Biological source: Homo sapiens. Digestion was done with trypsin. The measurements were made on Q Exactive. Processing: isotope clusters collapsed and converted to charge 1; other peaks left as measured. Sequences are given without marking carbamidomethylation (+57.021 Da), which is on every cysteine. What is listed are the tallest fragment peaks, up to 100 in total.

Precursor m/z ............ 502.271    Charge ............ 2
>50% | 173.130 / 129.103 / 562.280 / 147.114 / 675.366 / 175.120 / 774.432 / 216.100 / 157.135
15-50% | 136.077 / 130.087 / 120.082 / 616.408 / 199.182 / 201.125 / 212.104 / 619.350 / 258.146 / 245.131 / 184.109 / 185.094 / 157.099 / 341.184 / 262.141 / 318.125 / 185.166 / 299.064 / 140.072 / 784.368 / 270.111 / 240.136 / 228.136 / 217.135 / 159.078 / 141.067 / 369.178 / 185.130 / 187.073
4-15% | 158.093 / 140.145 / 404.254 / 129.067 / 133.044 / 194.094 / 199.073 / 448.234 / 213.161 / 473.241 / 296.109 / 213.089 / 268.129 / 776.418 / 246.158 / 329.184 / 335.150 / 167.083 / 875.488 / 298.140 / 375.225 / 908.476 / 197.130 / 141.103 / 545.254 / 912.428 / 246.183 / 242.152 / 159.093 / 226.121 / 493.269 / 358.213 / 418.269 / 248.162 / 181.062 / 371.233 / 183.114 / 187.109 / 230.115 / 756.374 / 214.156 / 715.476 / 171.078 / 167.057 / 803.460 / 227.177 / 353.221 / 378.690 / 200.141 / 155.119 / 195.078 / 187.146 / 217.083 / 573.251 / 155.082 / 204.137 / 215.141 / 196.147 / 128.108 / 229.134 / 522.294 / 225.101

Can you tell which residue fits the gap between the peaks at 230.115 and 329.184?
It works out to 99.069, which fits valine (V) (residue mass 99.068).

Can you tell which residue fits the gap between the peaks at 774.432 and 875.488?
The residue mass of threonine (T) is 101.048, which matches the gap of 101.056.

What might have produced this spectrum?
QTVINICR
Posterior probability: 99%

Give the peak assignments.
y(4) = 562.28, y(5) = 675.37, y(1) = 175.12, y(6) = 774.43, b(2)-H2O = 212.10, y(2)-NH3 = 318.13, y(1)-NH3 = 158.09, immonium C(cam) = 133.04, y(3) = 448.23, b(2)-NH3 = 213.09, b(3) = 329.18, y(2) = 335.15, y(7) = 875.49, y(4)-NH3 = 545.25, precursor-H2O++ = 493.27, b(2) = 230.12